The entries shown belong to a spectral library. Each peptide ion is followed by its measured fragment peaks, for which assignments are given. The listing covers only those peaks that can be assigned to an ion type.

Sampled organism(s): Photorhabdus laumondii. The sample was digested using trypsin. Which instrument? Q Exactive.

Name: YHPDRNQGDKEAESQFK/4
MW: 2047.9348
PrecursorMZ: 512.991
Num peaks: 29
147.113 12 y1
183.076 2 int(EA-H2O)
201.087 2 int(EA)
216.097 5 int(SQ)
273.134 35 a2
294.181 12 y2
301.129 100 b2
369.187 2 int(PDR)
392.174 3 b6^2
404.231 2 y3-H2O
437.958 2 y15^4
472.227 10 y16^4
472.472 11 y16^4 M+1
475.235 2 y8-NH3^2
483.747 10 y8^2
509.275 12 y4
551.259 3 y14^3
583.612 84 y15^3
625.296 2 y11-NH3^2
629.294 3 y16^3
638.316 10 y5
669.300 2 b5
709.350 21 y6
783.341 13 b6
820.387 3 y7-H2O
826.389 2 y14^2
838.391 18 y7
911.422 2 b7
966.500 3 y8
Reliability: 99%

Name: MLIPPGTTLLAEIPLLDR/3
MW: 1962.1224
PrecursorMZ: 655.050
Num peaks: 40
157.134 4 int(LA-CO)
175.119 21 y1
183.149 5 int(IP-CO)
185.128 3 int(LA)
201.087 7 int(AE)
211.144 5 int(IP)
215.140 3 int(TL)
217.137 37 a2
245.132 50 b2
252.135 2 int(PPG)
307.187 19 y5^2
314.170 4 int(LAE)
353.183 5 int(PPGT)
358.216 9 b3
386.205 2 y3-NH3
403.230 6 y3
439.257 2 int(PLLD)
454.227 5 int(PPGTT)
516.317 7 y4
567.313 11 int(PPGTTL)
596.344 4 y5-NH3
613.368 100 y5
726.452 15 y6
754.937 2 y14^2
755.434 3 y14^2 M+1
783.434 4 a8
793.427 7 b8-H2O
794.455 5 y15-H2O^2
803.464 39 y15^2
811.438 10 b8
855.494 23 y7
906.515 3 b9-H2O
924.523 11 b9
926.530 36 y8
1037.614 5 b10
1038.604 3 b10 M+1
1039.618 16 y9
1152.694 3 y10
1237.680 5 b12
1508.863 3 y14
Reliability: 99%